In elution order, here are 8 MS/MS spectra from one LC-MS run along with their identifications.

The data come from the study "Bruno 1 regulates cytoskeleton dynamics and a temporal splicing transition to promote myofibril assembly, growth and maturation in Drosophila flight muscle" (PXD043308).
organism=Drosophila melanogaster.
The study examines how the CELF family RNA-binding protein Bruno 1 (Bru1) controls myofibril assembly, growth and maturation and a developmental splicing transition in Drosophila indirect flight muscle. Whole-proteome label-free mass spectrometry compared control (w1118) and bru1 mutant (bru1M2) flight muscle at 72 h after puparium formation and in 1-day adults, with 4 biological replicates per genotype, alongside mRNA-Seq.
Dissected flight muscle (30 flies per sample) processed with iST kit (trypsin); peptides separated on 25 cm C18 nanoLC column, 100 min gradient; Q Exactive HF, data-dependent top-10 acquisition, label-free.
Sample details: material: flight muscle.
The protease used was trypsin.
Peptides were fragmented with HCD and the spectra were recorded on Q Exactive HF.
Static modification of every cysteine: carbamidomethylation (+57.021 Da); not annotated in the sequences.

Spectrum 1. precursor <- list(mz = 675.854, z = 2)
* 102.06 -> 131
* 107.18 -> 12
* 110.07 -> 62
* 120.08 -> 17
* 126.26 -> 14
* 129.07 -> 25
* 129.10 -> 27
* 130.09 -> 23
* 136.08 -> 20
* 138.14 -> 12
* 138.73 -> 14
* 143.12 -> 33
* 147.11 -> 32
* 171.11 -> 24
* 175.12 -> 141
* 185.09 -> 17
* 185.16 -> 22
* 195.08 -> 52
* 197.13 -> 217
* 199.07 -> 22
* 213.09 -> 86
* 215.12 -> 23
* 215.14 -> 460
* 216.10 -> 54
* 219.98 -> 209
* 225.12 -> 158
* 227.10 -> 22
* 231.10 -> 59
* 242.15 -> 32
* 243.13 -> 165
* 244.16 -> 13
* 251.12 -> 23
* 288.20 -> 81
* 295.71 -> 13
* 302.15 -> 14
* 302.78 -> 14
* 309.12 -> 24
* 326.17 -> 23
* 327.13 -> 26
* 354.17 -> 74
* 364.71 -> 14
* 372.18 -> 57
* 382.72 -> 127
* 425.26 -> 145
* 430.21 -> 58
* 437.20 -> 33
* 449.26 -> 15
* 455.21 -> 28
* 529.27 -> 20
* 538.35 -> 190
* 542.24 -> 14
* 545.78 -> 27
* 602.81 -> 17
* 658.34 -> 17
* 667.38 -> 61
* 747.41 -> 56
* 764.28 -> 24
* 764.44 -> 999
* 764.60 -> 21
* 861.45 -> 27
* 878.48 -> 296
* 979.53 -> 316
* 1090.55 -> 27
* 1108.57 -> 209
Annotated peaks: y1 (175.12), y2 (288.20), y3 (425.26), y4 (538.35), y5 (667.38), y6 (764.44), y6²⁺ (382.72), y7 (878.48), y8 (979.53), y9 (1108.57), b2 (243.13), b3 (372.18), y6-NH3 (747.41), y7-NH3 (861.45), y9-H2O²⁺ (545.78), b2-H2O (225.12), b3-H2O (354.17), b4-H2O (455.21), a1 (102.06), a2 (215.14), ET-H2O internal (213.09), TN internal (216.10), PE internal (227.10), ET internal (231.10), Imm-H (110.07)
Match: ELETNPELHIR (prob. 99%)
Matched intensity: 76%
Bonds covered: 9 of 10

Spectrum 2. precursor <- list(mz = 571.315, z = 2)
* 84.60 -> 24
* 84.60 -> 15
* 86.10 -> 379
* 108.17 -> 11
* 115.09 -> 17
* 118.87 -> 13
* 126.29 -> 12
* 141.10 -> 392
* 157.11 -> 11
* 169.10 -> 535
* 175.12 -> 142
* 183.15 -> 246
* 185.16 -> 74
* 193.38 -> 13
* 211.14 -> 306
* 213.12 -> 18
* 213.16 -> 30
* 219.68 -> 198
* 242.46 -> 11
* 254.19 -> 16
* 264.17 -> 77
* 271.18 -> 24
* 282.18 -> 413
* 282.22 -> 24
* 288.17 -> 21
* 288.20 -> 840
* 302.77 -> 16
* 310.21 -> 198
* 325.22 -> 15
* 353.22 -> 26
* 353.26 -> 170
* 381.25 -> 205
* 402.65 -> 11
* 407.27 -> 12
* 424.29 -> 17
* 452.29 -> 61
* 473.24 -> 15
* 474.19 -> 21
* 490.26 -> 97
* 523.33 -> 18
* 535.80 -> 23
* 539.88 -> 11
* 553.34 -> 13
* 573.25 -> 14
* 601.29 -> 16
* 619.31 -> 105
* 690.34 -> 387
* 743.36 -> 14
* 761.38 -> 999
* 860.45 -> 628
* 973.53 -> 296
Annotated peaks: y1 (175.12), y2 (288.20), y4 (490.26), y5 (619.31), y6 (690.34), y7 (761.38), y8 (860.45), y9 (973.53), y10²⁺ (535.80), b2 (169.10), b3 (282.18), b4 (381.25), b5 (452.29), b6 (523.33), y1-H2O (157.11), y2-NH3 (271.18), y4-NH3 (473.24), y5-H2O (601.29), b3-H2O (264.17), a2 (141.10), a3 (254.19), a4 (353.26), a5 (424.29), PL-CO internal (183.15), LV-CO internal (185.16), PL internal (211.14), LV internal (213.16), PLV internal (310.21), Imm-L/I (86.10)
Match: APLVAAESDIR (prob. 99%)
Matched intensity: 93%
Bonds covered: 9 of 10
Source protein: Z band alternatively spliced PDZ-motif protein 67, isoform G (Zasp67, Q9VT49)
Organism: Drosophila melanogaster

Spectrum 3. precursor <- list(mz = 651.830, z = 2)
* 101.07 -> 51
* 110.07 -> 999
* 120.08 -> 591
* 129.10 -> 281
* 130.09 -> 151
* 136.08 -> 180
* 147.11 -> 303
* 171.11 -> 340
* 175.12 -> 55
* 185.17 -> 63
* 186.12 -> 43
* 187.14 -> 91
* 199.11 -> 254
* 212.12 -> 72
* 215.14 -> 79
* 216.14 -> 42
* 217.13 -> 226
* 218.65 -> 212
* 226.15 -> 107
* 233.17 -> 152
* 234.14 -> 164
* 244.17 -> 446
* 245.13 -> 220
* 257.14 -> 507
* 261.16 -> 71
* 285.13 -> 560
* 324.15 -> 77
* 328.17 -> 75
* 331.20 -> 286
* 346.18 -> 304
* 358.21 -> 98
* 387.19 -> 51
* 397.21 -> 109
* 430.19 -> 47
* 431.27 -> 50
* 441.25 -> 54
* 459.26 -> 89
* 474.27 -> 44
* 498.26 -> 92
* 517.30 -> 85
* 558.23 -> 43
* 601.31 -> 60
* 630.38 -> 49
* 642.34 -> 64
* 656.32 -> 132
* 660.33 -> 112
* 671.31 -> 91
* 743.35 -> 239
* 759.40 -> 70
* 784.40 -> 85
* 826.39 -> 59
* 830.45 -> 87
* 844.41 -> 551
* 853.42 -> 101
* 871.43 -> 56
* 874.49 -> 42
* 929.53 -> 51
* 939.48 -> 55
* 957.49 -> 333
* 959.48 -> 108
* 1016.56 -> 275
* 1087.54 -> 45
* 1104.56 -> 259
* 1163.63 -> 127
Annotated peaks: y1 (147.11), y2 (234.14), y3 (397.21), y4 (498.26), y6 (656.32), y7 (743.35), y8 (844.41), y9 (957.49), y10 (1104.56), y11²⁺ (601.31), b2 (199.11), b3 (346.18), b4 (459.26), y1-H2O (129.10), y1-NH3 (130.09), y2-H2O (216.14), y8-H2O (826.39), y9-H2O (939.48), b3-H2O (328.17), b4-H2O (441.25), a2 (171.11), a4 (431.27), LT-CO internal (187.14), LT internal (215.14), PF-CO internal (217.13), FL-CO internal (233.17), PF internal (245.13), FL internal (261.16), PFL internal (358.21), Imm-F (120.08), Imm-Y (136.08)
Match: TPFLTSGTTYSK (prob. 99%)
Matched intensity: 53%
Bonds covered: 10 of 11
Source protein: acetyl-CoA C-acyltransferase (Mtpbeta, O77466)
Organism: Drosophila melanogaster

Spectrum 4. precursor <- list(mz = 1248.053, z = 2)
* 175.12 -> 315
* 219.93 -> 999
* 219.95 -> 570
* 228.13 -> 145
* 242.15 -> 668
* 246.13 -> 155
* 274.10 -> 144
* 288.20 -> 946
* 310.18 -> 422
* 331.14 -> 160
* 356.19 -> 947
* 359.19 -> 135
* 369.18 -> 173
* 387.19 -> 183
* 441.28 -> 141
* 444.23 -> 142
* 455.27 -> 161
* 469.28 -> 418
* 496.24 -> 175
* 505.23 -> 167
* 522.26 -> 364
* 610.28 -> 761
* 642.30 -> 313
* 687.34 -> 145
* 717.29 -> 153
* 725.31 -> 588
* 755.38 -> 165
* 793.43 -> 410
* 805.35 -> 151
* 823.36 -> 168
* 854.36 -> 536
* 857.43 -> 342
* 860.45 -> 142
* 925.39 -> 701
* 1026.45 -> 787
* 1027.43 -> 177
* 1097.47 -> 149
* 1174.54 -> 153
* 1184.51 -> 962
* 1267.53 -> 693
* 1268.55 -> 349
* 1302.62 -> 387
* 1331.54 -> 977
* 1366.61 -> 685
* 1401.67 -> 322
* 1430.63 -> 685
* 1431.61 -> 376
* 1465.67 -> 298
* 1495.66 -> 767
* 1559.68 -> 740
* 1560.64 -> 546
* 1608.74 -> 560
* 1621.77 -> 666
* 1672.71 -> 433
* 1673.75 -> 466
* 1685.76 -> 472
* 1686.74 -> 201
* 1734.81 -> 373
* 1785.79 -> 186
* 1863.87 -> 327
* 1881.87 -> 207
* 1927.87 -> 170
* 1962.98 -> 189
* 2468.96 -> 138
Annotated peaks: y2 (310.18), y4 (496.24), y5 (610.28), y6 (725.31), y7 (854.36), y8 (925.39), y9 (1026.45), y10 (1097.47), y11 (1184.51), y12 (1331.54), y13 (1430.63), y14 (1559.68), y15 (1672.71), y16 (1785.79), b7 (823.36), y13-CH4SO (1366.61), y14-CH4SO (1495.66), y15-CH4SO (1608.74), y17-H2O (1927.87), b7-H2O (805.35), GLC internal (331.14), GLCL internal (444.23)
Match: YSEGLCLLEVM(ox)SATAEDNGEYK (prob. 99%)
Matched intensity: 43%
Bonds covered: 14 of 21
Source protein: Stretchin-Mlck, isoform R (Strn-Mlck, A1ZA73)
Organism: Drosophila melanogaster

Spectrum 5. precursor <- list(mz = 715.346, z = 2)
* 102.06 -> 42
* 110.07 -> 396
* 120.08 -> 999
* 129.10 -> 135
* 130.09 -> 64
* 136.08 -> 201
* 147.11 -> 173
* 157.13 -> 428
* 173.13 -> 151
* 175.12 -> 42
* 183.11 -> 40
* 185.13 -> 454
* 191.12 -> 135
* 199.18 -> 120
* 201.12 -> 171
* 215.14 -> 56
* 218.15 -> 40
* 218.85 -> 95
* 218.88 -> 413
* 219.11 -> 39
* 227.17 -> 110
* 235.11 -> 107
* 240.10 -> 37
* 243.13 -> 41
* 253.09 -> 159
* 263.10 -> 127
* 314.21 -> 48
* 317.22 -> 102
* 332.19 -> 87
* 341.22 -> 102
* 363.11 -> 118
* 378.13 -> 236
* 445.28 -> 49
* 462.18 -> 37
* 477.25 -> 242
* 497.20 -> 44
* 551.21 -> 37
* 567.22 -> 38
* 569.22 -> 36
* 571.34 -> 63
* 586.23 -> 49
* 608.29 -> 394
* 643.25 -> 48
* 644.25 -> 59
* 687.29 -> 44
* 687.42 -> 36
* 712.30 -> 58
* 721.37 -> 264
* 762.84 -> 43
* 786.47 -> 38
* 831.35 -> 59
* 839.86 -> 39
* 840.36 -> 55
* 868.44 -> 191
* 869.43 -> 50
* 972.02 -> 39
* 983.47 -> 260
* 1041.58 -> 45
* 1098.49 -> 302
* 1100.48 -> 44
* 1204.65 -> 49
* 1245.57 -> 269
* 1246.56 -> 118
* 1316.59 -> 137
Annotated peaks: y1 (147.11), y3 (317.22), y4 (477.25), y5 (608.29), y6 (721.37), y7 (868.44), y8 (983.47), y9 (1098.49), y10 (1245.57), y11 (1316.59), b2 (185.13), b3 (332.19), y1-H2O (129.10), y1-NH3 (130.09), a2 (157.13), AF-CO internal (191.12), AF internal (219.11), FD-CO internal (235.11), FD internal (263.10), MCA internal (363.11), FDD internal (378.13), MCAV internal (462.18), Imm-F (120.08)
Match: IAFDDFIMCAVK (prob. 99%)
Matched intensity: 61%
Bonds covered: 10 of 11
Source protein: Calpain-A (CalpA, Q11002)
Organism: Drosophila melanogaster

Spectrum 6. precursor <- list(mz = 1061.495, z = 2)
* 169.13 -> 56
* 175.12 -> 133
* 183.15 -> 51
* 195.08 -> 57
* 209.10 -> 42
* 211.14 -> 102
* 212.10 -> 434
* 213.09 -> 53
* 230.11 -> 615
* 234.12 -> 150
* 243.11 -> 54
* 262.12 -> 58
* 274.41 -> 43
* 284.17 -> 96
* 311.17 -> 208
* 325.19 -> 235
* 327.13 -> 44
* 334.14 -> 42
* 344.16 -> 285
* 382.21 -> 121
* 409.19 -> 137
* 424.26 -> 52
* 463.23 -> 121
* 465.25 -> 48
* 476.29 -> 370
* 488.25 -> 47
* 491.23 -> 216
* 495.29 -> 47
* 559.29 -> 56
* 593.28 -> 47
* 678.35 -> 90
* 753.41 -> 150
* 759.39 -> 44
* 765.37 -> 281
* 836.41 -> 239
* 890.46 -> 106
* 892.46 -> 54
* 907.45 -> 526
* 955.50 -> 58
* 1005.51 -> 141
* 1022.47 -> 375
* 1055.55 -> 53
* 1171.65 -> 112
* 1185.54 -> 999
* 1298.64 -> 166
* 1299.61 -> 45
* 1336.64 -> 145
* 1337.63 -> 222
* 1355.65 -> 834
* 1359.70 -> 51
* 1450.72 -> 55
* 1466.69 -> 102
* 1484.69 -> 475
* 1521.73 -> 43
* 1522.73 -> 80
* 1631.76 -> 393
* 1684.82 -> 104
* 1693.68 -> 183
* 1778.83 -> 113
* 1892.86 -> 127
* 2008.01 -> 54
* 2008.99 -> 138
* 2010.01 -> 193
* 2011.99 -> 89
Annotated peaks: y1 (175.12), y4 (476.29), y6 (678.35), y7 (765.37), y8 (836.41), y9 (907.45), y10 (1022.47), y11 (1185.54), y11²⁺ (593.28), y12 (1298.64), y13 (1355.65), y14 (1484.69), y15 (1631.76), y16 (1778.83), y17 (1892.86), b2 (230.11), b3 (344.16), b4 (491.23), y13-H2O (1337.63), y14-H2O (1466.69), b2-H2O (212.10), b2-NH3 (213.09), b3-NH3 (327.13), a4 (463.23), NF-CO internal (234.12), QN internal (243.11), NF internal (262.12), FEG internal (334.14), NFF internal (409.19)
Match: TQNFFEGIYDAASSDTSLR (prob. 99%)
Matched intensity: 71%
Bonds covered: 14 of 18
Source protein: Protein Obscurin (Obsc, A8DYP0)
Organism: Drosophila melanogaster

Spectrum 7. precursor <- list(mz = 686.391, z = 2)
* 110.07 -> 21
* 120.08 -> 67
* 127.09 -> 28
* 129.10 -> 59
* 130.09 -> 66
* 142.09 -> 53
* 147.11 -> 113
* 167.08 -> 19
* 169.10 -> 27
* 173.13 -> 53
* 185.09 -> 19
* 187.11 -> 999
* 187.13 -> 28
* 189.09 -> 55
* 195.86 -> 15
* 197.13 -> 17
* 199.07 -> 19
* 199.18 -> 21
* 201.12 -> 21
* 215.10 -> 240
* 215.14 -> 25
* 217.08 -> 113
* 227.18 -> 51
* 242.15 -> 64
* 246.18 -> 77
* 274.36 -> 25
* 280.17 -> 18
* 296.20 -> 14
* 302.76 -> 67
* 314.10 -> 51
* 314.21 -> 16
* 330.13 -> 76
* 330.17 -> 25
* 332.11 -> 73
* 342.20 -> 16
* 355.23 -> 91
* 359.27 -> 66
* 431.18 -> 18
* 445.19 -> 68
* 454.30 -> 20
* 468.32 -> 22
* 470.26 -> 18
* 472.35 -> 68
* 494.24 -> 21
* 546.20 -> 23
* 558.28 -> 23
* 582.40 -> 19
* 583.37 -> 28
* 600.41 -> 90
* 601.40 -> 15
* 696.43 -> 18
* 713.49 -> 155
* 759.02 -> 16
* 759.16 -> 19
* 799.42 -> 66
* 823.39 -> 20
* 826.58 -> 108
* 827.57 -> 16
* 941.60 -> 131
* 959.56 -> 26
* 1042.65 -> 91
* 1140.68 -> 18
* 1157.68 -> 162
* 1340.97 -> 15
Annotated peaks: y1 (147.11), y2 (246.18), y3 (359.27), y4 (472.35), y5 (600.41), y6 (713.49), y7 (826.58), y8 (941.60), y9 (1042.65), y10 (1157.68), b2 (215.10), b3 (330.13), b4 (431.18), b5 (546.20), y1-H2O (129.10), y1-NH3 (130.09), a2 (187.11), DT-CO internal (189.09), DT-H2O internal (199.07), LI-CO internal (199.18), DT internal (217.08), LI internal (227.18), IQ internal (242.15), DTD-H2O internal (314.10), TDL internal (330.17), DTD internal (332.11), DLI internal (342.20), LIQ internal (355.23), DTDL internal (445.19), QLLV internal (454.30), LIQL internal (468.32), DLIQ internal (470.26)
Match: DVDTDLIQLLVK (prob. 99%)
Matched intensity: 79%
Bonds covered: 10 of 11

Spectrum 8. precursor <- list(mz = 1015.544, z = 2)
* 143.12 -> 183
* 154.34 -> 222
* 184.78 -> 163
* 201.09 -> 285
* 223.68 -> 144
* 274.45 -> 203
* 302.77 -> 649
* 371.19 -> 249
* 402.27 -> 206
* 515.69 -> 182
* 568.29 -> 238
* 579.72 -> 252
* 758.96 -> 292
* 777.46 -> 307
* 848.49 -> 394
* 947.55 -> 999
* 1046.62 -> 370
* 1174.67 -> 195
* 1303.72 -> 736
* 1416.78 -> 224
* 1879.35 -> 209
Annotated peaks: y4 (402.27), y7 (777.46), y8 (848.49), y9 (947.55), y10 (1046.62), y11 (1174.67), y12 (1303.72), y13 (1416.78), b4 (371.19), a2 (143.12), AE internal (201.09)
Match: GLAEQDIEQVVAFIDAALK (prob. 99%)
Matched intensity: 62%
Bonds covered: 9 of 18